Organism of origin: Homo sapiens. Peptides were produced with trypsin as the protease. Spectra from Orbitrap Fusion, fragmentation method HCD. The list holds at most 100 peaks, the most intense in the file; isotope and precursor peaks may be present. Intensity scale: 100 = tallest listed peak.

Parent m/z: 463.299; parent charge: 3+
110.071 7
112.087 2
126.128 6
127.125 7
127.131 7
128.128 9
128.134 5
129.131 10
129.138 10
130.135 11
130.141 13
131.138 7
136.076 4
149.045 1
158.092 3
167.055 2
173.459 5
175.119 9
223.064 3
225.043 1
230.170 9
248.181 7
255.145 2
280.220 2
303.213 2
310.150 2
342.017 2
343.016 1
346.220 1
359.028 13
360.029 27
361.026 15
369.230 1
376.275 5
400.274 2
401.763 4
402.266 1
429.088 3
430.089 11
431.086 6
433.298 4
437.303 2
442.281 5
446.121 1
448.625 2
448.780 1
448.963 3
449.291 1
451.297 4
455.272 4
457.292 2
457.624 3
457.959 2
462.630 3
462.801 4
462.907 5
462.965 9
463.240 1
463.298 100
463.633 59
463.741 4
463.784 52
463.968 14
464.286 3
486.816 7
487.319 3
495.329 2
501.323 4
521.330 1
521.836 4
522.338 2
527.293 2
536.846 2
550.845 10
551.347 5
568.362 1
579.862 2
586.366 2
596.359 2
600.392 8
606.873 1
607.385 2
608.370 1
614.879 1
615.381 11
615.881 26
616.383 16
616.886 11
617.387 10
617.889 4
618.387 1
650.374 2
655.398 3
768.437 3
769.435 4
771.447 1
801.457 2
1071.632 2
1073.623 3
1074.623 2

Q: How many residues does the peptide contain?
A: A total of 8 residues.

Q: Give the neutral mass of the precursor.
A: Computed: 1386.875 Da. Method: (m/z − 1.00728) × 3.

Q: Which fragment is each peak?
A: 175.119 = y(1) +R, 586.366 = y(5), 801.457 = y(7) +TN, 401.763 = b(3)²⁺ +(+229.16)-K(+229.16)TN, 451.297 = b(4)²⁺ +V, 486.816 = b(5)²⁺ +A, 550.845 = b(6)²⁺ +Q, 607.385 = b(7)²⁺ +I, 158.092 = y(1)-NH3, 457.292 = p-H2O³⁺, 457.624 = p-NH3³⁺, 463.298 = p³⁺, 112.087 = immonium R-NH3, 230.170 = tag ion, 126.128 = tag reporter, 127.125 = tag reporter, 127.131 = tag reporter, 128.128 = tag reporter, 128.134 = tag reporter, 129.131 = tag reporter, 129.138 = tag reporter, 130.135 = tag reporter, 130.141 = tag reporter, 131.138 = tag reporter, 402.266 = b(3)²⁺ M+1, 457.959 = p-NH3³⁺ M+1, 463.633 = p³⁺ M+1, 463.968 = p³⁺ M+2, 487.319 = b(5)²⁺ M+1, 551.347 = b(6)²⁺ M+1

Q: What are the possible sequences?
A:
#1 (+229.16)-K(+229.16)TNVAQIR (prob. 99%)

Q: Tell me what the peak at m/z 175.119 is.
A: What appears at m/z 175.119 is y(1), namely the last residue (R), charge 1+.

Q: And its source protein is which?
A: AMP deaminase 3 (AMPD3, Q01432), residues 731 to 738.

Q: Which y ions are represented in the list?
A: y1, y5 and y7.